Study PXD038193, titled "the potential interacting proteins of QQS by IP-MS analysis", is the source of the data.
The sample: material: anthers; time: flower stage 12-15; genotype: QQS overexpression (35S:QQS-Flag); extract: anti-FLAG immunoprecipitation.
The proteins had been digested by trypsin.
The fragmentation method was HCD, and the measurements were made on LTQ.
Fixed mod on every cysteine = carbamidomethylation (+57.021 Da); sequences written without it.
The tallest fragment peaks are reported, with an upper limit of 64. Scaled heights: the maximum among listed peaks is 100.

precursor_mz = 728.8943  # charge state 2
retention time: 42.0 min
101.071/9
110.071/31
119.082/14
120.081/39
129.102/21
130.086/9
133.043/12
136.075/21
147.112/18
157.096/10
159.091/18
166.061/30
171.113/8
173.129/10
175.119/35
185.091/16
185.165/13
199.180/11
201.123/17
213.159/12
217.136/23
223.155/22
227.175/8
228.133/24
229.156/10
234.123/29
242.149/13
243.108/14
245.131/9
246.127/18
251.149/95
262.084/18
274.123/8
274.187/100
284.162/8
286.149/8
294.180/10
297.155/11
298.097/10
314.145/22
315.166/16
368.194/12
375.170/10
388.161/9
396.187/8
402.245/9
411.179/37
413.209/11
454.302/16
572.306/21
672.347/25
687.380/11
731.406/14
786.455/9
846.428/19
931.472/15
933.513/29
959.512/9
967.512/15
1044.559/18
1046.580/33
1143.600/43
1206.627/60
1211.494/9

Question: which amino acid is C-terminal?
Arginine (R).

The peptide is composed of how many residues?
Peptide length = 12 residues.

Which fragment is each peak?
Imm-H: 110.071
Imm-F: 120.081
Imm-C(cam): 133.043
y1: 175.119
a2: 223.155
b2: 251.149
b3: 411.179
y11++: 672.347
y6: 687.380
y8: 933.513
y10: 1206.627

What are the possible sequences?
LHCIFVDNGLLR - 0.99

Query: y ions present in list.
y1, y6, y8, y10 and y11.

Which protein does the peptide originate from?
GMP synthase [glutamine-hydrolyzing] (At1g63660, Q9CAD1), residues 255 to 266; number of other genes with the same peptide: 3.

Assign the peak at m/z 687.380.
m/z 687.380: y6, the last 6 residues (DNGLLR), charge 1+.

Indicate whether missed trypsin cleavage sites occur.
Missed sites: 0.